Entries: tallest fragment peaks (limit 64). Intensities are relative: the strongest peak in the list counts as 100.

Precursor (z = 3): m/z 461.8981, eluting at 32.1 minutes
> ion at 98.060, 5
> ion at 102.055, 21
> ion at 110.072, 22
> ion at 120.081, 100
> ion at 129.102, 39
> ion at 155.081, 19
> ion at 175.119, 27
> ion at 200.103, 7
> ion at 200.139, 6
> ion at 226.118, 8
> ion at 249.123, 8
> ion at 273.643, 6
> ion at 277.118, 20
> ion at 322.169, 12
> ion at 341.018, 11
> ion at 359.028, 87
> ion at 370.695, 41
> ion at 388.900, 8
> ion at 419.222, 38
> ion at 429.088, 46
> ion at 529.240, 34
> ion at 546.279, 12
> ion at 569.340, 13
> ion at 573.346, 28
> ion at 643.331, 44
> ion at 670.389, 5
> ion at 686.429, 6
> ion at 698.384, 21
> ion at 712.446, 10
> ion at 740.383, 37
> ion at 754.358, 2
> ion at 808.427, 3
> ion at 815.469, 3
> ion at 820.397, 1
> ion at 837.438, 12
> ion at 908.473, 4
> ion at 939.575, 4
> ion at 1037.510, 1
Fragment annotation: 120.081 -> imm(F); 643.331 -> y5+; 370.695 -> y6++; 419.222 -> y7++; 740.383 -> y6+; 529.240 -> b5-H2O+; 175.119 -> y1+; 110.072 -> imm(H); 102.055 -> imm(E); 277.118 -> int. FE; 322.169 -> y5++; 546.279 -> y4+; 837.438 -> y7+; 249.123 -> int. FE-CO; 200.103 -> b2+; 273.643 -> y4++; 908.473 -> y8+; 1037.510 -> y9+; 820.397 -> b8-H2O+
Best hit: QAFEAPPPHAYR
Estimated probability: 0.99
Formula: C64H90N18O17
Theoretical neutral mass: 1382.6731 Da
Precursor error: -0.5 ppm
Explained intensity: 58%
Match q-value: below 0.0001
Source protein: Thyroid receptor-interacting protein 6 (Trip6, Q9Z1Y4)
Protein's organism: Mus musculus
Measured neutral mass: 1382.672 Da

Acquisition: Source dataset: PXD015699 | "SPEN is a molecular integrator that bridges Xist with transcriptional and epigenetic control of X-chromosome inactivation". organism=Mus musculus. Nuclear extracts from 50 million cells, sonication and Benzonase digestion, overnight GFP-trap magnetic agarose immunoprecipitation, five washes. Conditions of this sample: material: nuclear extract; extract: GFP-trap immunoprecipitate. Digestion: trypsin. These are HCD spectra acquired on Q Exactive HF-X.